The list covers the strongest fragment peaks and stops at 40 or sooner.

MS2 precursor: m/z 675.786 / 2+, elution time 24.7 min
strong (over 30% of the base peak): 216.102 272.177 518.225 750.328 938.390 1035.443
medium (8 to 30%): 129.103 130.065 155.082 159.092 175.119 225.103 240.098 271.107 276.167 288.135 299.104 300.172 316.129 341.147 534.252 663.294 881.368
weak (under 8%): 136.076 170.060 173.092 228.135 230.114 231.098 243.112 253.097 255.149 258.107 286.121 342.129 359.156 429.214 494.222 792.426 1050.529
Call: WEPGMSEEETR
Estimated confidence: 0.99
PTMs: none; Formula: C56H83N15O22S; Theoretical neutral mass: 1349.5558 Da; Matched intensity: 58%; Bonds covered: 8 of 10; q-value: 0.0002; Observed mass: 1349.557 Da
Fragment ions:
  155.08 PG internal
  159.09 imm. W
  175.12 y(1)
  231.10 ET internal
  276.17 y(2)
  286.12 PGM internal
  288.14 a(2)
  316.13 b(2)
  518.23 y(9)^2
  534.25 y(4)
  663.29 y(5)
  750.33 y(6)
  881.37 y(7)
  938.39 y(8)
  1035.44 y(9)

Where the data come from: The proteins had been digested by trypsin. The instrument in this experiment was Q Exactive.